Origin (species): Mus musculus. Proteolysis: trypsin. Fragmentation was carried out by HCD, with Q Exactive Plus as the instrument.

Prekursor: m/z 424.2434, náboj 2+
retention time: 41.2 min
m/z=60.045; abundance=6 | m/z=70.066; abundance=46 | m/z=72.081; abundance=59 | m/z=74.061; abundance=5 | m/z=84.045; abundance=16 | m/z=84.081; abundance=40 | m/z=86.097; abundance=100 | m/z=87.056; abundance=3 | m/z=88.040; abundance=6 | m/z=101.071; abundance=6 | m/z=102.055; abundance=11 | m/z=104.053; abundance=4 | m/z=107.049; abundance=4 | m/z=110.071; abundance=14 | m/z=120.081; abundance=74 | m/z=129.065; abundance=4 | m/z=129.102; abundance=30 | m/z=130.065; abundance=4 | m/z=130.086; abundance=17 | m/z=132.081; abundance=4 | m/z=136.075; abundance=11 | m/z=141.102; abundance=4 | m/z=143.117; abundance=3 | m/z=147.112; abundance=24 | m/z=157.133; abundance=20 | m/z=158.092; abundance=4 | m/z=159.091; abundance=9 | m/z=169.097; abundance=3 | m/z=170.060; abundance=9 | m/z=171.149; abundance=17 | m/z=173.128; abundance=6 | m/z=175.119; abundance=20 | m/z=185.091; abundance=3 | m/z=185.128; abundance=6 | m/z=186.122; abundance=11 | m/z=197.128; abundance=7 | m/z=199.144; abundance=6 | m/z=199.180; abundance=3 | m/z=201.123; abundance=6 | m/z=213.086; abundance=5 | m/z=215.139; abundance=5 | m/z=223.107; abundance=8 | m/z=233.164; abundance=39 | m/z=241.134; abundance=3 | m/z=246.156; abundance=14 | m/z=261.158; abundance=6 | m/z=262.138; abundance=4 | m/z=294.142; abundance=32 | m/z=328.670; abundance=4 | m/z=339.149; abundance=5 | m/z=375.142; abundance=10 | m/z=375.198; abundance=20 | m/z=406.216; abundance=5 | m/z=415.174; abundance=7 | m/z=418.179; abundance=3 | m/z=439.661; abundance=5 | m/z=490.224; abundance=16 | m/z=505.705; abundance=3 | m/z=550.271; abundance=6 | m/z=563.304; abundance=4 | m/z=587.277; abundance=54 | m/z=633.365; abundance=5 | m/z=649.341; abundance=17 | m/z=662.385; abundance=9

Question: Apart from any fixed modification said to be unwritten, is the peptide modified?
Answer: No modification to report.

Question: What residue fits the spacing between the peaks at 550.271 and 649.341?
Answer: Measured gap 99.070 versus residue mass 99.068: a match to valine (V).

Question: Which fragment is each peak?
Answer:
- 72.08: imm(V)
- 87.06: imm(N)
- 120.08: imm(F)
- 158.09: y(1)-NH3
- 171.15: a(2)
- 175.12: y(1)
- 199.14: b(2)
- 550.27: y(4)
- 649.34: y(5)

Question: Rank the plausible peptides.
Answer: VVVNNFR (90%)

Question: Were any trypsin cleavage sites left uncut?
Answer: There are none.

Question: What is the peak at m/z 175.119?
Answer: m/z 175.119 is due to y(1), that is, the last residue (R), charge 1+.

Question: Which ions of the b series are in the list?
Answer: b2.

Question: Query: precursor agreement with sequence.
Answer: The mass error is +1.3 ppm, as the calculated m/z is 424.2429.